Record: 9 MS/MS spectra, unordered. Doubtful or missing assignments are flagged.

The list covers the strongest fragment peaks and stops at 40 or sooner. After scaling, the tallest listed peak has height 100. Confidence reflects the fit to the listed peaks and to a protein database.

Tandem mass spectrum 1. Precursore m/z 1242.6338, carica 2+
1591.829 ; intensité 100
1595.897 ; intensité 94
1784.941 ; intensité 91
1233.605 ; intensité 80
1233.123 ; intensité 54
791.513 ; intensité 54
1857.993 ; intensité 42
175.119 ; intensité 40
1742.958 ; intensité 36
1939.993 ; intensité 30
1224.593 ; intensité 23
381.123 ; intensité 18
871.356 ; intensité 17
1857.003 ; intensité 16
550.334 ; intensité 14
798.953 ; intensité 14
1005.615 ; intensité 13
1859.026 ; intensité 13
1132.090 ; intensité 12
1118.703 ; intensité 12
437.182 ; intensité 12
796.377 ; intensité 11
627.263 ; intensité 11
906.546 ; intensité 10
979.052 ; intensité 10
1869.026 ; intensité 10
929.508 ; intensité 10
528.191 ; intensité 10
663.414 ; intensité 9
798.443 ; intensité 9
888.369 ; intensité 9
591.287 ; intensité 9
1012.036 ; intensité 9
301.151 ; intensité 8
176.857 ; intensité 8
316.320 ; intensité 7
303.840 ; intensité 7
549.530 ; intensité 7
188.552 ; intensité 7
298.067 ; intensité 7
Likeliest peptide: GYC(cam)FVNFPNEHIVDKLYLVR selected as M+1
Probability: 0.99
Bond coverage: 13 of 19
Source protein: RRM domain-containing protein (NEMVEDRAFT_v1g54798, A7SIE8)
Protein's organism: Nematostella vectensis
Observed mass: 2483.253 Da (M+1 peak)
Peak annotations: y1 (175.119); b3 (381.123); b4 (528.191); y4 (550.334); PNEHI internal (591.287); b5 (627.263); y5 (663.414); y6 (791.513); y13++ (798.443); b7-NH3 (871.356); b7 (888.369); y7 (906.546); y8 (1005.615); y9 (1118.703); y18++ (1132.090); prec-H2O++ (1233.123); prec-NH3++ (1233.605); y13 (1595.897); y14 (1742.958); y15 (1857.003); y15 iso1 (1857.993)

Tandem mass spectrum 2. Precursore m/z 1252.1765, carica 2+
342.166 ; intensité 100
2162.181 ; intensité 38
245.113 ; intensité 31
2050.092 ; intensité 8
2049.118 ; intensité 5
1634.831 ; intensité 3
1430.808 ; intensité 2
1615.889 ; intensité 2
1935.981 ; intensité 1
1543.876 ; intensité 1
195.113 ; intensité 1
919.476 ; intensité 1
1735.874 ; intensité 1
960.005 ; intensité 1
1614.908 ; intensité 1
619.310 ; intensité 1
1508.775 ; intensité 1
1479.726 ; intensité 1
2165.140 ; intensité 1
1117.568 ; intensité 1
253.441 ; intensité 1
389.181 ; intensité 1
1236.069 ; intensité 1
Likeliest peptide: VVFSDAPVSNGVVHVIDTVLIPPE
Probability: 0.90
Bond coverage: 7 of 23
Source protein: FAS1 domain-containing protein (NEMVEDRAFT_v1g957, A7SGF8)
Protein's organism: Nematostella vectensis
Observed mass: 2502.338 Da
Peak annotations: PP internal (195.113); y2 (245.113); y3 (342.166); b6 (619.310); b19-NH3++ (960.005); y13 (1430.808); b17 (1735.874); b19 (1935.981); b20 (2049.118); b21 (2162.181)

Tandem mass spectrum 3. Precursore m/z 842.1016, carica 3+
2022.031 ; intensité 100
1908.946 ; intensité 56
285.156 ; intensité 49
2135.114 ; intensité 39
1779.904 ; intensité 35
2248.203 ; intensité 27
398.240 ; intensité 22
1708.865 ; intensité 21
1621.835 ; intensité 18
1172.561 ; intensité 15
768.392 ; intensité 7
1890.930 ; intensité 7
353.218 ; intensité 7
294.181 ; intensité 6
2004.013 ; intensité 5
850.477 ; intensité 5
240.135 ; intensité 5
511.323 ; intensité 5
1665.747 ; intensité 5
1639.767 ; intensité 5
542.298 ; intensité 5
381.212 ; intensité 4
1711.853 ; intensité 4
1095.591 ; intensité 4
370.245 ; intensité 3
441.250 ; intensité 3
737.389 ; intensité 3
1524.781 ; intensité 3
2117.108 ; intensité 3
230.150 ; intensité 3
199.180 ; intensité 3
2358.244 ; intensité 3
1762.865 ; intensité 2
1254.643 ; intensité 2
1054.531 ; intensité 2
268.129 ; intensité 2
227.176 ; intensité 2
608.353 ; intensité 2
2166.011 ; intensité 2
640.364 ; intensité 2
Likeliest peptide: WLN(deam)SAKALGTTPAEVALYEFNAR selected as M+1
Probability: 0.20
Competing matches: WLNSAKALGTTPAEVALYEFN(deam)AR selected as M+1 (0.10)
Observed mass: 2523.283 Da (M+1 peak)
Peak annotations under the best match: KALG internal (370.245); y19 (2022.031)

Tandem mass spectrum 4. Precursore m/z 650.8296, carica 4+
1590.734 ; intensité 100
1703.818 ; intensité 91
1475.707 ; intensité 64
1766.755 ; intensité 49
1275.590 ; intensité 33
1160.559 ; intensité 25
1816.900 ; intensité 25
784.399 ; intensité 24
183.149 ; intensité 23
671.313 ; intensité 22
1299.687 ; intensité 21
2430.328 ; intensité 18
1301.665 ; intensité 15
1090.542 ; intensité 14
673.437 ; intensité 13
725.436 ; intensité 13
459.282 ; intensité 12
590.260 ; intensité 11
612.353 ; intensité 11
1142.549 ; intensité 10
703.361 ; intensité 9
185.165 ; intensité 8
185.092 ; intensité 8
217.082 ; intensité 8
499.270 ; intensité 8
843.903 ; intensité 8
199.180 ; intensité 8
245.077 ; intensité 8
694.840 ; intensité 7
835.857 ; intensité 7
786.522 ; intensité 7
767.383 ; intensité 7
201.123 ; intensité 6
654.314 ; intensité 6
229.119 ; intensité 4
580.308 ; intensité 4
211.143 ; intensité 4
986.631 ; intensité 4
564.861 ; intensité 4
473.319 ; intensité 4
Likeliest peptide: (carb)-EKPLC(cam)ILIDSLDQLTDEDGARR
Probability: 0.65
Competing matches: EK(carb)PLC(cam)ILIDSLDQLTDEDGARR (0.05)
Observed mass: 2599.289 Da
Peak annotations under the best match: PL-CO internal (183.149); SL internal (201.123); PL internal (211.143); TD internal (217.082); ID internal (229.119); DE internal (245.077); y4 (459.282); KPLC(cam) internal (499.270); b5 (671.313); y12++ (694.840); y20+++ (767.383); b6 (784.399); y15-NH3++ (843.903); y10-H2O (1142.549); y10 (1160.559); y11 (1275.590); y13 (1475.707); y14 (1590.734); y15 (1703.818); y16 (1816.900)

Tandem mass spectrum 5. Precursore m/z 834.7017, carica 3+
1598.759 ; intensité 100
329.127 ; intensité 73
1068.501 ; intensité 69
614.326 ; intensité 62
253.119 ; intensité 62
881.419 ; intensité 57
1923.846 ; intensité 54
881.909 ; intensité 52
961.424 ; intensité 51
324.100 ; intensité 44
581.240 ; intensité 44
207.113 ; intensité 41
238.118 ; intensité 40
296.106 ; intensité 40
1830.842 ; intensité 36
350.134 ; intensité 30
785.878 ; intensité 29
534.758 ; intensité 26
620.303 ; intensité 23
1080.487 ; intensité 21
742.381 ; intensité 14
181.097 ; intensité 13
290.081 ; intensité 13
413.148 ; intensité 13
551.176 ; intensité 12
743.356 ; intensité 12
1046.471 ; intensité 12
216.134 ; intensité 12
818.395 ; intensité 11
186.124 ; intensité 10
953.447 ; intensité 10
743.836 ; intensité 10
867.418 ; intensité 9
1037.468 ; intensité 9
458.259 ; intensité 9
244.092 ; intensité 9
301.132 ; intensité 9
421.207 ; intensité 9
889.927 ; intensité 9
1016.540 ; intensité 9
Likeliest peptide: SKLESTTVNDHESGIYC(cam)PAC(cam)YA
Probability: 0.90
Bond coverage: 8 of 21
Source protein: Cysteine and glycine-rich protein (muscle Lim 1.2, I2G9D7)
Protein's organism: Nematostella vectensis
Observed mass: 2501.083 Da
Peak annotations: b2 (216.134); y2 (253.119); C(cam)PA internal (329.127); y3 (413.148); SGIY internal (421.207); b4 (458.259); y5 (581.240); b14++ (743.356); b16++ (881.419); b17++ (961.424); b15 (1598.759)

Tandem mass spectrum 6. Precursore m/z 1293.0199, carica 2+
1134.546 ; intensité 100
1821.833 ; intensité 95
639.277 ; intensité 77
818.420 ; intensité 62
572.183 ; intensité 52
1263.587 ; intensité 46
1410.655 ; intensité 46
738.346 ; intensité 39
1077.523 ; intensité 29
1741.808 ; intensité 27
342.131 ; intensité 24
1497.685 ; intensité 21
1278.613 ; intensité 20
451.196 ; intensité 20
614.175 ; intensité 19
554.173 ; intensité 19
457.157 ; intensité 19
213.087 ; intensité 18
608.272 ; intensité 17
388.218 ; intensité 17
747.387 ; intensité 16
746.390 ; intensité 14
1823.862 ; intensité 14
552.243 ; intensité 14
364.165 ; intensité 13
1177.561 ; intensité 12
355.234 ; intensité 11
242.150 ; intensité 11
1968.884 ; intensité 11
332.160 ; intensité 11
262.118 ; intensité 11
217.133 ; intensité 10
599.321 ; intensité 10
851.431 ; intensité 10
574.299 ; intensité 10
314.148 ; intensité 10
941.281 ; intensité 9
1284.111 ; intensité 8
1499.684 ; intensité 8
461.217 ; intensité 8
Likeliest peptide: C(pyrocam)EPDEDDPFSFEGPEIVSTSGC(cam)K
Probability: 0.70
Observed mass: 2584.025 Da
Peak annotations: PD internal (213.087); PFS-H2O internal (314.148); PFS internal (332.160); EPD internal (342.131); y3 (364.165); y4 (451.196); PDED internal (457.157); y5 (552.243); PDEDD internal (572.183); PFSFE internal (608.272); b5 (614.175); y6 (639.277); y7 (738.346); y8 (851.431); b8 (941.281); y10 (1077.523); y11 (1134.546); y12 (1263.587); y13 (1410.655); y14 (1497.685); y16 (1741.808)

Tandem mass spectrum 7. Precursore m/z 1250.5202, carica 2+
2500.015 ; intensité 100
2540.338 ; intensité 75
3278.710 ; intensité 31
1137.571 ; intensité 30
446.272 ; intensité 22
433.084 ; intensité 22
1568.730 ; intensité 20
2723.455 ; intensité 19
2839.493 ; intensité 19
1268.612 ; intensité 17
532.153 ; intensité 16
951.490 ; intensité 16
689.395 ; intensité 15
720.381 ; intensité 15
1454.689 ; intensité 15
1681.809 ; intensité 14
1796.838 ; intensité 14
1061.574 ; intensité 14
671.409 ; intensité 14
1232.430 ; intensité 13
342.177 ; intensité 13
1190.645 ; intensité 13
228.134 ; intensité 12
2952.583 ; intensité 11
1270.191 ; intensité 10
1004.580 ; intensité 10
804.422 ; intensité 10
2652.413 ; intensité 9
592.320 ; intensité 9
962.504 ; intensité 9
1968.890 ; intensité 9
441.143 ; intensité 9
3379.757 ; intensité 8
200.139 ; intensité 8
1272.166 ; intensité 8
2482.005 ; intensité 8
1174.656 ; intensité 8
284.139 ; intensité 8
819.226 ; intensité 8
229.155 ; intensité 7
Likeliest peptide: C(pyrocam)EC(cam)VGDDINWMWFDKDGTLR
Probability: 0.75
Observed mass: 2499.026 Da
Peak annotations: b3 (433.084); y4 (446.272); b4 (532.153); y6 (689.395); y7 (804.422); b7 (819.226); y8 (951.490); y9 (1137.571); b10 (1232.430); y10 (1268.612); y11 (1454.689); y12 (1568.730); y13 (1681.809); y14 (1796.838); y16 (1968.890)

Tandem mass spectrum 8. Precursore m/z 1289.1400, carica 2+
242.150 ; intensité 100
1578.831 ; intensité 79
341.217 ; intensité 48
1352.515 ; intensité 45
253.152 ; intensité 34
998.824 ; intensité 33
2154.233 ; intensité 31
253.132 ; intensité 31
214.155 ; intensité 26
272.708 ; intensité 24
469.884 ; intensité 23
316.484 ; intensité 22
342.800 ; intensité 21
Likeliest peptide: LQGPHTAYEVYQVLKENNLTEE selected as M+2
Probability: 0.60
Observed mass: 2576.265 Da (M+2 peak)
Peak annotations: a2 (214.155); b2 (242.150); QVL internal (341.217); y13 (1578.831)

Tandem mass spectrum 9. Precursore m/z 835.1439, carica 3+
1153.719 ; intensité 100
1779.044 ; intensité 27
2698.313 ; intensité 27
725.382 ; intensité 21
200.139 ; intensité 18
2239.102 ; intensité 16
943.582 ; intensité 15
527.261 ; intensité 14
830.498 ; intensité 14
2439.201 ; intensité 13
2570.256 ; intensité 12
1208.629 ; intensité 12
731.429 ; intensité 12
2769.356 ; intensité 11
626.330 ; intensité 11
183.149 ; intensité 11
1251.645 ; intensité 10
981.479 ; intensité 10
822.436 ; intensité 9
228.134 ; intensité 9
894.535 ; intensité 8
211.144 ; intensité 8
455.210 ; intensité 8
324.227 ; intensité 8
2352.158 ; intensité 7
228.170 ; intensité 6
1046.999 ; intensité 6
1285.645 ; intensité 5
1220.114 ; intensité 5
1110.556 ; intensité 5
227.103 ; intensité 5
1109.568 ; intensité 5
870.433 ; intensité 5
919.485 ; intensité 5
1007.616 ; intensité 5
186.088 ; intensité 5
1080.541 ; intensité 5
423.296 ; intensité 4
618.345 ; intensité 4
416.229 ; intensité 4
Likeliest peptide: unknown
Observed mass: 2502.410 Da

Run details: Origin (species): Nematostella vectensis. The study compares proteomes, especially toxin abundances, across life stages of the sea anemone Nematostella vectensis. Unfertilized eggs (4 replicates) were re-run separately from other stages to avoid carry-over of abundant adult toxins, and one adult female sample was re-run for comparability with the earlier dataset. Proteolytic enzyme: trypsin. The measurements were made on Q Exactive. Note that fragments of known charge are reported as if singly charged.